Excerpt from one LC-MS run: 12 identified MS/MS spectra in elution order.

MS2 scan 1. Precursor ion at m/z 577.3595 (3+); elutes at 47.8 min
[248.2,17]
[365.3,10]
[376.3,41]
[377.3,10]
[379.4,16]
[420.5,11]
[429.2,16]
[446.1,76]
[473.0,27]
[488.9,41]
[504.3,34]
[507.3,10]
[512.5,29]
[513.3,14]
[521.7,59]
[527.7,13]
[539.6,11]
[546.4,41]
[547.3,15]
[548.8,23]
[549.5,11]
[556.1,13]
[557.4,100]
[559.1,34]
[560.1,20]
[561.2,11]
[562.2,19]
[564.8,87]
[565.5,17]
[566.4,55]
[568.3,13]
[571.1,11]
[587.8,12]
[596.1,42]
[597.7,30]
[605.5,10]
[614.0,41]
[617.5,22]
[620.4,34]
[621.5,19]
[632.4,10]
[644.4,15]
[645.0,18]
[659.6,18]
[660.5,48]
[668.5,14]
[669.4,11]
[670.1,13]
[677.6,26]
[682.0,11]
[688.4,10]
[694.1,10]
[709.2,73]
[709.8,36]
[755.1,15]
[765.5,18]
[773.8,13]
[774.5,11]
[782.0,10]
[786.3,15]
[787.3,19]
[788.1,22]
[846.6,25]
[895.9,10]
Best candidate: [TMT6plex]-TLTLAANQALQK[TMT6plex]
Match confidence: fairly high
PTMs: a TMT 6/10/11-plex tag on the N-terminus and a TMT 6/10/11-plex tag on K12
Intensity explained: 20%
Backbone bonds with an ion: 4 of 11
Precursor neutral mass: 1729.057 Da
Order taken from the database: T1-Q8
What each peak is: 376.3 -> y1, 504.3 -> y2, 617.5 -> y3, 688.4 -> y4, 521.7 -> b8^2, 557.4 -> b9^2, 614.0 -> b10^2, 377.3 -> y1 M+1

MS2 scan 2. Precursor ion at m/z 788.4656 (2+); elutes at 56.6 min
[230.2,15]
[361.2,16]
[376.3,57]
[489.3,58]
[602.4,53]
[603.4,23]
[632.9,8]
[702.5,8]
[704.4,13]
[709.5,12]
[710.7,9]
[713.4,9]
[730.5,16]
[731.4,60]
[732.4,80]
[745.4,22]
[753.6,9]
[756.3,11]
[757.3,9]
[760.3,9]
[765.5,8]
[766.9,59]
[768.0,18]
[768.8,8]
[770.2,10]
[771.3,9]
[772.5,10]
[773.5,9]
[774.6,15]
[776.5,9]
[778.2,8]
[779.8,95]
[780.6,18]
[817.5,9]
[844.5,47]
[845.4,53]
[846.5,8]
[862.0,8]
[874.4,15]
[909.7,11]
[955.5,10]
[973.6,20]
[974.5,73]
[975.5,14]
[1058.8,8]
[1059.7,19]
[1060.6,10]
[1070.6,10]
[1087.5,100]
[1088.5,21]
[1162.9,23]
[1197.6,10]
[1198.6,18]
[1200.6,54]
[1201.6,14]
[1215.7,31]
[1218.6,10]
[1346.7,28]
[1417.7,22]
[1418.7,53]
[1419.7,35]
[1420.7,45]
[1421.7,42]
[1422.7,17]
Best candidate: [TMT6plex]-MQNEIEILK[TMT6plex]
Match confidence: high
PTMs: a TMT 6/10/11-plex tag on the N-terminus and a TMT 6/10/11-plex tag on K9
Intensity explained: 54%
Backbone bonds with an ion: 6 of 8
Source protein: Neuron navigator 3 (Nav3, Q80TN7)
Protein positions: 1812-1820
Precursor neutral mass: 1574.917 Da
Order taken from the database: Q2-N3
What each peak is: 376.3 -> y1, 602.4 -> y3, 731.4 -> y4, 844.5 -> y5, 973.6 -> y6, 1215.7 -> y8, 361.2 -> b1, 732.4 -> b4, 845.4 -> b5, 974.5 -> b6, 1200.6 -> b8, 955.5 -> y6-18, 704.4 -> a4, 489.3 -> y2 or b2, 1070.6 -> y7-17 or b7-17, 1087.5 -> b7 or y7, 779.8 -> parent-18^2, 846.5 -> b5 M+1, 975.5 -> b6 M+1, 1201.6 -> b8 M+1

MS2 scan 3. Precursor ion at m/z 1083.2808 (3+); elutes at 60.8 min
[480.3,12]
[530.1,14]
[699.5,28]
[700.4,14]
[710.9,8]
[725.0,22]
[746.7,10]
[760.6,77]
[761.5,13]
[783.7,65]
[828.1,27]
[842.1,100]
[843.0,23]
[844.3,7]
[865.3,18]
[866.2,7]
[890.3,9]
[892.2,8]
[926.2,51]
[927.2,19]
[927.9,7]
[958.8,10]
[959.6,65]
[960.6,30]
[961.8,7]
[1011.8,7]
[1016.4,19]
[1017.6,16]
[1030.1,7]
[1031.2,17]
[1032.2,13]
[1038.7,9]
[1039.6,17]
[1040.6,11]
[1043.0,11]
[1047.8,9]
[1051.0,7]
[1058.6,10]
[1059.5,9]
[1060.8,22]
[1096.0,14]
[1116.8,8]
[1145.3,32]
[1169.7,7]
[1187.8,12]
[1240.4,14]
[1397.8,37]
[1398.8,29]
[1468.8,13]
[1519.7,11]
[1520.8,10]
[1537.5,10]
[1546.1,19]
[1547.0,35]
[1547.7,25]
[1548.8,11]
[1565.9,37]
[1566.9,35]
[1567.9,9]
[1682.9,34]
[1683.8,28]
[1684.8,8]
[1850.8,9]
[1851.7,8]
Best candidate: [TMT6plex]-SNC[Nethylmaleimide]K[TMT6plex]PSTFAYPAPLEVPK[TMT6plex]EK[TMT6plex]
Match confidence: fairly high
PTMs: a TMT 6/10/11-plex tag on the N-terminus, N-ethylmaleimide on C3, a TMT 6/10/11-plex tag on K4, a TMT 6/10/11-plex tag on K18 and a TMT 6/10/11-plex tag on K20
Intensity explained: 66%
Backbone bonds with an ion: 9 of 19
Source protein: 26S proteasome non-ATPase regulatory subunit 1 (Psmd1, Q3TXS7)
Protein positions: 804-823
Precursor neutral mass: 3246.821 Da
Order taken from the database: S1-K4, P5-F8, P13-L14, P17-K20
What each peak is: 959.6 -> y4, 480.3 -> y4^2, 1058.6 -> y5, 530.1 -> y5^2, 1187.8 -> y6, 1397.8 -> y8, 699.5 -> y8^2, 1468.8 -> y9, 1565.9 -> y10, 783.7 -> y10^2, 865.3 -> y11^2, 1116.8 -> y16^2, 725.0 -> b8^2, 1519.7 -> b9, 760.6 -> b9^2, 1682.9 -> b10, 842.1 -> b10^2, 890.3 -> b11^2, 1850.8 -> b12, 926.2 -> b12^2, 1031.2 -> b14^2, 1096.0 -> b15^2, 1145.3 -> b16^2, 1169.7 -> y6-18, 892.2 -> y12-17^2, 960.6 -> y4 M+1, 1398.8 -> y8 M+1, 1520.8 -> b9 M+1, 1566.9 -> y10 M+1, 1683.8 -> b10 M+1, 1851.7 -> b12 M+1

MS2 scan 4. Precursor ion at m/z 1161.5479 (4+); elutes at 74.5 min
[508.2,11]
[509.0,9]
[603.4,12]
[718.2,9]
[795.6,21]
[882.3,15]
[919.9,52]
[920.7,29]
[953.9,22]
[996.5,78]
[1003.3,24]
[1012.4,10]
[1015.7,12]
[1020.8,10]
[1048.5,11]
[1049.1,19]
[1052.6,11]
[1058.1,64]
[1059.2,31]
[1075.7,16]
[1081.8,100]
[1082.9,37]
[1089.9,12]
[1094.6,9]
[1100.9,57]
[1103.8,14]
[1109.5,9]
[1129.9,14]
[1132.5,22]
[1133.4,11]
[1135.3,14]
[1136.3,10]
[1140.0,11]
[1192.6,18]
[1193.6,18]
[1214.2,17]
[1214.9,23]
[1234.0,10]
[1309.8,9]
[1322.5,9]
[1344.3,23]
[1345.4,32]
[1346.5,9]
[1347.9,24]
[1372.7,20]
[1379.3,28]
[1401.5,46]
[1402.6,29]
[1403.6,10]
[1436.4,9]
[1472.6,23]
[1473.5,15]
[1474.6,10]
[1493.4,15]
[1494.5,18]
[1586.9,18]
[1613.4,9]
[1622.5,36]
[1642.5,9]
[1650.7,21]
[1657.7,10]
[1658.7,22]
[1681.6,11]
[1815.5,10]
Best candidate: [TMT6plex]-K[TMT6plex]VDVDEYDENK[TMT6plex]FVDEEDGGDGQAGPDEGEVDSC[Nethylmaleimide]LR
Match confidence: fairly high
PTMs: a TMT 6/10/11-plex tag on the N-terminus, a TMT 6/10/11-plex tag on K1, a TMT 6/10/11-plex tag on K11 and N-ethylmaleimide on C33
Intensity explained: 53%
Backbone bonds with an ion: 13 of 34
Source protein: Actin-related protein 2/3 complex subunit 5 (Arpc5, Q9CPW4)
Protein positions: 13-47
Precursor neutral mass: 4642.162 Da
Order taken from the database: K1-D5, E6-V13, E15-D17, G21-Q22, P25-D26, G28-V30, S32-R35
What each peak is: 603.4 -> y4, 718.2 -> y5, 1003.3 -> y8, 1132.5 -> y9, 1344.3 -> y11, 1401.5 -> y12, 1472.6 -> y13, 1657.7 -> y15, 1015.7 -> b5, 508.2 -> b5^2, 1135.3 -> b13^2, 1192.6 -> b14^2, 1379.3 -> b17^2, 919.9 -> b17^3, 1436.4 -> b19^2, 996.5 -> b20^3, 1058.1 -> b22^3, 1081.8 -> b23^3, 1650.7 -> b24^2, 1100.9 -> b24^3, 1347.9 -> b31^3, 1133.4 -> y9 M+1, 1402.6 -> y12 M+1, 1473.5 -> y13 M+1

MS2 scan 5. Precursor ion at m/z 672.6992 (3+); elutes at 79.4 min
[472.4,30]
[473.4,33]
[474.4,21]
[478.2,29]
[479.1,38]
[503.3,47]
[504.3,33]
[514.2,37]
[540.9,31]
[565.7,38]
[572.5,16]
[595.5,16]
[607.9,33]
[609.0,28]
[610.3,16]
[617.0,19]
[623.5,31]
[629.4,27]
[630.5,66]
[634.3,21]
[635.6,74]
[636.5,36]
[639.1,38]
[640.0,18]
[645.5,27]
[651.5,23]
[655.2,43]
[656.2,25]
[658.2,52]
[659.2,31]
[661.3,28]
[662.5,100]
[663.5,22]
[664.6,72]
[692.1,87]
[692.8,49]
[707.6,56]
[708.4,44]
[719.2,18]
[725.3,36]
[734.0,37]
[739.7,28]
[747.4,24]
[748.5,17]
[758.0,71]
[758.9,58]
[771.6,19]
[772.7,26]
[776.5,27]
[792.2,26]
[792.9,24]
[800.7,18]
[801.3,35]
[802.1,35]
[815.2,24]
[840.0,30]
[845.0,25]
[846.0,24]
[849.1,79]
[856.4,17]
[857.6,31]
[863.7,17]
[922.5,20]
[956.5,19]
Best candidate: [TMT6plex]-QLQEQVAQDLMSLQR
Match confidence: fairly high
PTMs: a TMT 6/10/11-plex tag on the N-terminus
Intensity explained: 14%
Backbone bonds with an ion: 5 of 14
Source protein: Nesprin-2 (Syne2, Q6ZWQ0)
Protein positions: 6740-6754
Precursor neutral mass: 2015.076 Da
Order taken from the database: Q1-Q5, V6-D9, S12-L13, Q14-R15
What each peak is: 503.3 -> y4, 634.3 -> y5, 747.4 -> y6, 856.4 -> b5, 635.6 -> b9^2, 692.1 -> b10^2, 857.6 -> b13^2

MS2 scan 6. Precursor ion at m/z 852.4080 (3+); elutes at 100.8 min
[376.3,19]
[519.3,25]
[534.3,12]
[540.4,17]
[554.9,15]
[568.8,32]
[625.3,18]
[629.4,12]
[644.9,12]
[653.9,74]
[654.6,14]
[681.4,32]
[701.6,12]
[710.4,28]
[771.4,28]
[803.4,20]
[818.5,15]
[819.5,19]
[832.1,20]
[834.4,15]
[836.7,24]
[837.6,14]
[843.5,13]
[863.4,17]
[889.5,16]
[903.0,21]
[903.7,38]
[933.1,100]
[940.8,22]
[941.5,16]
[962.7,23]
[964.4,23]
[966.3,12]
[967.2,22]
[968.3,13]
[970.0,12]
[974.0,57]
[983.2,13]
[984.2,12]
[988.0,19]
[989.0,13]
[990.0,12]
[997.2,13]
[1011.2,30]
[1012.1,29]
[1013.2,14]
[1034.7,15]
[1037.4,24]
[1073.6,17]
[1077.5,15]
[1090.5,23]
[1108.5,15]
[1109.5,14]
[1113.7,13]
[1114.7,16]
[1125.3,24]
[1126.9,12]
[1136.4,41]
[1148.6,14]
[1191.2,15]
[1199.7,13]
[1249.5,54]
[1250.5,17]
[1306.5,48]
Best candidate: [TMT6plex]-DC[Nethylmaleimide]TEYAVLPM[Oxidation]DGATLAEVMR
Match confidence: fairly high
PTMs: a TMT 6/10/11-plex tag on the N-terminus, N-ethylmaleimide on C2 and oxidation on M10
Intensity explained: 29%
Backbone bonds with an ion: 8 of 19
Source protein: Clustered mitochondria protein homolog (Cluh, Q5SW19)
Protein positions: 763-782
Precursor neutral mass: 2554.202 Da
Order taken from the database: D1-T3, E4-Y5, P9-A13, T14-A16, E17-M19
What each peak is: 534.3 -> y4, 819.5 -> y7, 1306.5 -> y12, 653.9 -> y12^2, 710.4 -> y13^2, 941.5 -> y17^2, 966.3 -> b5, 1037.4 -> b6, 1136.4 -> b7, 568.8 -> b7^2, 1249.5 -> b8, 1191.2 -> b19^2, 1108.5 -> a7, 1250.5 -> b8 M+1

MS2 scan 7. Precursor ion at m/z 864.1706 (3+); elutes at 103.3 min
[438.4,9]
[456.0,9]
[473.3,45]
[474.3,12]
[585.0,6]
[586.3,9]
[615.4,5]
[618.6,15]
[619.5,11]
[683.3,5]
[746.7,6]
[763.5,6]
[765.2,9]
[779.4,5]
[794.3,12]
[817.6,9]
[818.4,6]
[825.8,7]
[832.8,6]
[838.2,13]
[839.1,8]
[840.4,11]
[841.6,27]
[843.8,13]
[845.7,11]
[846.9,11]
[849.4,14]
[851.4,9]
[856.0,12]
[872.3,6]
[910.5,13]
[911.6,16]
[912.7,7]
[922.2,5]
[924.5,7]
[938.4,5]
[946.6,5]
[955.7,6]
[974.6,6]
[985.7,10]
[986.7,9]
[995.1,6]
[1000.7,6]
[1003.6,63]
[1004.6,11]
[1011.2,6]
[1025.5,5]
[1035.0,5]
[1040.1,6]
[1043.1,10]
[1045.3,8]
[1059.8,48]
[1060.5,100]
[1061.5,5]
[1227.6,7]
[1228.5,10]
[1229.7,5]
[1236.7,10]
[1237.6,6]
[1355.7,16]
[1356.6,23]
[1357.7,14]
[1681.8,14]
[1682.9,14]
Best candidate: [TMT6plex]-ITNEGQILEQPLDPNLIPK[TMT6plex]
Match confidence: fairly high
PTMs: a TMT 6/10/11-plex tag on the N-terminus and a TMT 6/10/11-plex tag on K19
Intensity explained: 25%
Backbone bonds with an ion: 9 of 18
Source protein: Coiled-coil domain-containing protein 80 (Ccdc80, Q8R2G6)
Protein positions: 203-221
Precursor neutral mass: 2589.490 Da
Order taken from the database: I1-Q6, L8-E9, P11-L12, P14-N15, P18-K19
What each peak is: 473.3 -> y2, 586.3 -> y3, 910.5 -> y6, 456.0 -> y6^2, 1025.5 -> y7, 618.6 -> y9^2, 872.3 -> b6, 985.7 -> b7, 1227.6 -> b9, 1355.7 -> b10, 946.6 -> b15^2, 1059.8 -> b17^2, 474.3 -> y2 M+1

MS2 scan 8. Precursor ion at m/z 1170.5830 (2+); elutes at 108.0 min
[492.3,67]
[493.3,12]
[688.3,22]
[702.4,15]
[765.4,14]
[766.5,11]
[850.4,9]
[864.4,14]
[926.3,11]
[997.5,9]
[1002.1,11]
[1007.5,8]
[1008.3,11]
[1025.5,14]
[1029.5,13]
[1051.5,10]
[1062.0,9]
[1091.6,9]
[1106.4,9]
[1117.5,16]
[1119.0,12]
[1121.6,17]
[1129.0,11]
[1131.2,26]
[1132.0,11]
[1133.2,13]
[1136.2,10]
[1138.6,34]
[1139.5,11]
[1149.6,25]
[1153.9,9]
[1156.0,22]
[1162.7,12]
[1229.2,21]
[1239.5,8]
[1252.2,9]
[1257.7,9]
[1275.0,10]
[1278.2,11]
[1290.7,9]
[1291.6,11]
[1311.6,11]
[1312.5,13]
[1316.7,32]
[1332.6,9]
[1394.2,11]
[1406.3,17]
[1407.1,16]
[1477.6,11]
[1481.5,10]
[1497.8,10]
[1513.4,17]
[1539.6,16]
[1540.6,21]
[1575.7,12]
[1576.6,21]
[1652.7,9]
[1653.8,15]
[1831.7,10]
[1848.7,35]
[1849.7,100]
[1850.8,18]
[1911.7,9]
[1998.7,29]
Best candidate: [TMT6plex]-LSGSNLC[Nethylmaleimide]SSSWVSADGFLR
Match confidence: fairly high
PTMs: a TMT 6/10/11-plex tag on the N-terminus and N-ethylmaleimide on C7
Intensity explained: 23%
Backbone bonds with an ion: 7 of 18
Source protein: Pre-mRNA-processing factor 40 homolog A (Prpf40a, Q9R1C7)
Protein positions: 33-51
Precursor neutral mass: 2339.151 Da
Order taken from the database: L1-N5, S13-D15, G16-R19
What each peak is: 492.3 -> y4, 765.4 -> y7, 864.4 -> y8, 1311.6 -> y12, 1539.6 -> y13, 1652.7 -> y14, 688.3 -> b5, 1029.5 -> b7, 1290.7 -> b10, 1575.7 -> b12, 1848.7 -> b15, 1831.7 -> b15-17, 493.3 -> y4 M+1

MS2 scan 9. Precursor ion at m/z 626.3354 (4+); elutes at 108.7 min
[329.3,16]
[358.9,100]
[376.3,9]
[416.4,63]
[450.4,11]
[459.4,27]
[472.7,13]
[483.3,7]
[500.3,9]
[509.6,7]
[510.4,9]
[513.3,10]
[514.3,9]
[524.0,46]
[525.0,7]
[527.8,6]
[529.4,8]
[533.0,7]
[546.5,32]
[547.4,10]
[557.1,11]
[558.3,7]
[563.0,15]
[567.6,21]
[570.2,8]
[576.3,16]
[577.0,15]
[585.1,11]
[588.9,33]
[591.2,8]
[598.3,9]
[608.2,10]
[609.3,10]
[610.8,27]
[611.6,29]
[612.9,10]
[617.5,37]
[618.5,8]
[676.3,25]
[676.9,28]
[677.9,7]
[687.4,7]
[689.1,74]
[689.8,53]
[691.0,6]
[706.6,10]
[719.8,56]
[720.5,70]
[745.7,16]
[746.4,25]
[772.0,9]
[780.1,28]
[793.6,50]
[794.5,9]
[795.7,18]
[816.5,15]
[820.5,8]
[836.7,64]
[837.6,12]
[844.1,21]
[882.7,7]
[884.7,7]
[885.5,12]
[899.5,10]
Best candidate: [TMT6plex]-VPGFGETFSMEFLDPSK[TMT6plex]R
Match confidence: high
PTMs: a TMT 6/10/11-plex tag on the N-terminus and a TMT 6/10/11-plex tag on K17
Intensity explained: 39%
Backbone bonds with an ion: 11 of 17
Source protein: Lysosomal phospholipase A and acyltransferase (Pla2g15, Q8VEB4)
Protein positions: 115-132
Precursor neutral mass: 2501.312 Da
Order taken from the database: P2-G3, F4-G5, M10-E11, P15-R18
What each peak is: 358.9 -> y4^2, 416.4 -> y5^2, 546.5 -> y7^2, 676.3 -> y9^2, 719.8 -> y10^2, 793.6 -> y11^2, 529.4 -> y11^3, 844.1 -> y12^2, 329.3 -> b1, 483.3 -> b3, 687.4 -> b5, 816.5 -> b6, 576.3 -> b9^2, 706.6 -> b11^2, 780.1 -> b12^2, 836.7 -> b13^2, 899.5 -> b7-18 or y13-18^2

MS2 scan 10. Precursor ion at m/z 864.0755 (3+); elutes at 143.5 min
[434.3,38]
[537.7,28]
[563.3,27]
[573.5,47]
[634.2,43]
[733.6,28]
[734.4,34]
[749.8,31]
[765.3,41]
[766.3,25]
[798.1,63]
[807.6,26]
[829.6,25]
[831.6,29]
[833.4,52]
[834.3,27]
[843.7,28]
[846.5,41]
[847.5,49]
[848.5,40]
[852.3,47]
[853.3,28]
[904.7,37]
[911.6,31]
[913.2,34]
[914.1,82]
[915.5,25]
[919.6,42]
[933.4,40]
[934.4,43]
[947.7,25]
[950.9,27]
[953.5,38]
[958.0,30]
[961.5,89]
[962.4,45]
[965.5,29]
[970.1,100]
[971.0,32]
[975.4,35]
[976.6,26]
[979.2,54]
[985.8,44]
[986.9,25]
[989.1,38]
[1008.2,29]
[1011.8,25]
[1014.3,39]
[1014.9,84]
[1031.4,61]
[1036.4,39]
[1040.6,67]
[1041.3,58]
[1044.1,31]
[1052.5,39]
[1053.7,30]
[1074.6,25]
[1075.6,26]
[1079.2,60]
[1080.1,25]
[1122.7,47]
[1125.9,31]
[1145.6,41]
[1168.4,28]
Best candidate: [TMT6plex]-IDEFVQLADYDWTMAESDGR
Match confidence: high
PTMs: a TMT 6/10/11-plex tag on the N-terminus
Intensity explained: 31%
Backbone bonds with an ion: 11 of 19
Source protein: Exocyst complex component 6 (Exoc6, Q8R313)
Protein positions: 607-626
Precursor neutral mass: 2589.205 Da
Order taken from the database: I1-F4, D9-D11, W12-T13, D18-R20
What each peak is: 434.3 -> y4, 563.3 -> y5, 634.2 -> y6, 765.3 -> y7, 1052.5 -> y9, 734.4 -> b4, 833.4 -> b5, 961.5 -> b6, 1074.6 -> b7, 1145.6 -> b8, 979.2 -> b14^2, 1014.9 -> b15^2, 1079.2 -> b16^2, 1122.7 -> b17^2, 766.3 -> y7 M+1, 834.3 -> b5 M+1, 962.4 -> b6 M+1, 1053.7 -> y9 M+1

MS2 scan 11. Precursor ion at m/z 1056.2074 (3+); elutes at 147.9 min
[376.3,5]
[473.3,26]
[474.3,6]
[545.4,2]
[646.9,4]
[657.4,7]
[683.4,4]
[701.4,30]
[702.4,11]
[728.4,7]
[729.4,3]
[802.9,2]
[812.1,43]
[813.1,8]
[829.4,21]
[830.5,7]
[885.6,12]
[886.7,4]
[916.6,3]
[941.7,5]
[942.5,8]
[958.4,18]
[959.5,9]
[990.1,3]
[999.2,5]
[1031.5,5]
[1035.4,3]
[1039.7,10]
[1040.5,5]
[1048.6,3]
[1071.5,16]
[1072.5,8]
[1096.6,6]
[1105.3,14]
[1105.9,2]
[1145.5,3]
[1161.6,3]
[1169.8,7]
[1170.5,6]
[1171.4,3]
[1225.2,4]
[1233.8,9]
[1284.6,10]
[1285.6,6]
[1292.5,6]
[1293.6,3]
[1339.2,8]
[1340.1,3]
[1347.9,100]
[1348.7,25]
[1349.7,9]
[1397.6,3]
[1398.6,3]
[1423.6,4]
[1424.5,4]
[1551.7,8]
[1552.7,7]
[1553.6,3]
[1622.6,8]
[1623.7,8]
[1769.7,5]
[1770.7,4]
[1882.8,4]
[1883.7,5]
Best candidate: [TMT6plex]-QEGIATSDNFMQAFLNVLEQC[Nethylmaleimide]PK[TMT6plex]
Match confidence: high
PTMs: a TMT 6/10/11-plex tag on the N-terminus, N-ethylmaleimide on C21 and a TMT 6/10/11-plex tag on K23
Intensity explained: 80%
Backbone bonds with an ion: 17 of 22
Source protein: Eukaryotic translation initiation factor 4 gamma 2 (Eif4g2, Q62448)
Protein positions: 608-630
Precursor neutral mass: 3165.600 Da
Order taken from the database: Q1-I4, T6-S7, E19-Q20
What each peak is: 376.3 -> y1, 473.3 -> y2, 701.4 -> y3, 958.4 -> y5, 1071.5 -> y6, 1170.5 -> y7, 1284.6 -> y8, 1397.6 -> y9, 657.4 -> b4, 728.4 -> b5, 916.6 -> b7, 1031.5 -> b8, 1145.5 -> b9, 1292.5 -> b10, 1423.6 -> b11, 1551.7 -> b12, 1622.6 -> b13, 812.1 -> b13^2, 1769.7 -> b14, 885.6 -> b14^2, 1882.8 -> b15, 1048.6 -> b17^2, 1105.3 -> b18^2, 1233.8 -> b20^2, 1347.9 -> b21^2, 683.4 -> y3-18, 802.9 -> b13-18^2, 990.1 -> b16-18^2, 1039.7 -> b17-18^2, 829.4 -> y4 or b6, 474.3 -> y2 M+1, 702.4 -> y3 M+1, 729.4 -> b5 M+1, 959.5 -> y5 M+1, 1072.5 -> y6 M+1, 1171.4 -> y7 M+1, 1285.6 -> y8 M+1, 1293.6 -> b10 M+1, 1398.6 -> y9 M+1, 1424.5 -> b11 M+1, 1552.7 -> b12 M+1, 1623.7 -> b13 M+1, 1770.7 -> b14 M+1, 1883.7 -> b15 M+1

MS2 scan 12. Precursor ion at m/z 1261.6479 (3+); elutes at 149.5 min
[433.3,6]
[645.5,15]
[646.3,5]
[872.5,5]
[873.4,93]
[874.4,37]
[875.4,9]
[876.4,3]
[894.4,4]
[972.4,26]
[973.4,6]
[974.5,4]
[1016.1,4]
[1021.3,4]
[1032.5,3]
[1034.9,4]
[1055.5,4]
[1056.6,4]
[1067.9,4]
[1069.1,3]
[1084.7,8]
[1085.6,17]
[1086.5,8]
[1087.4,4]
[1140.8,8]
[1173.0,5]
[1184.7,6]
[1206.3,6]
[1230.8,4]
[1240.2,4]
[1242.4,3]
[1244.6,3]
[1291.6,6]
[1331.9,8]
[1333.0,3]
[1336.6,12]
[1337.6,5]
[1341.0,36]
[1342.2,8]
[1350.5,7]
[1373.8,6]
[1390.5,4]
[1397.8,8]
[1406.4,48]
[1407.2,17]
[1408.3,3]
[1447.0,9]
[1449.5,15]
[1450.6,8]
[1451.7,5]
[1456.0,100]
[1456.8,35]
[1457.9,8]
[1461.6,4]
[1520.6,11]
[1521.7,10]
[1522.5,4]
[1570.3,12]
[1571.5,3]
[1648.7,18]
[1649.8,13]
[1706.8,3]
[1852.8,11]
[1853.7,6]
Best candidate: [TMT6plex]-NYDGDVQSDILAQGFGSLGLMTSVLVC[Nethylmaleimide]PDGK[TMT6plex]
Match confidence: fairly high
PTMs: a TMT 6/10/11-plex tag on the N-terminus, N-ethylmaleimide on C27 and a TMT 6/10/11-plex tag on K31
Intensity explained: 69%
Backbone bonds with an ion: 13 of 30
Source protein: Isocitrate dehydrogenase [NADP], mitochondrial (Idh2, P54071)
Protein positions: 310-340
Precursor neutral mass: 3781.922 Da
Order taken from the database: N1-Q7, S8-I10, G14-F15, G16-L18, G19-S23, P28-D29, G30-K31
What each peak is: 433.3 -> y2, 645.5 -> y4, 873.4 -> y5, 972.4 -> y6, 1085.6 -> y7, 1184.7 -> y8, 1067.9 -> y18^2, 1021.3 -> b7, 1336.6 -> b10, 1449.5 -> b11, 1520.6 -> b12, 1648.7 -> b13, 1852.8 -> b15, 1055.5 -> b18^2, 1406.4 -> b25^2, 1456.0 -> b26^2, 1341.0 -> b24-18^2, 1447.0 -> b26-18^2, 646.3 -> y4 M+1, 874.4 -> y5 M+1, 973.4 -> y6 M+1, 1086.5 -> y7 M+1, 1337.6 -> b10 M+1, 1450.6 -> b11 M+1, 1521.7 -> b12 M+1, 1649.8 -> b13 M+1, 1853.7 -> b15 M+1

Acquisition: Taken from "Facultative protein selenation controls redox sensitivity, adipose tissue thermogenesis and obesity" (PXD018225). The sample under study is from Mus musculus. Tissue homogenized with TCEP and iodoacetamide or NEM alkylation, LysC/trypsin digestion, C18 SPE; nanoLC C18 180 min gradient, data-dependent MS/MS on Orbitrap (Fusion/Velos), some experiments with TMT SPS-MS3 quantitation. Protein digestion was performed with trypsin. Instrument: LTQ Orbitrap Velos, CID. Fragments were measured at unit resolution, so match them within 0.5 m/z.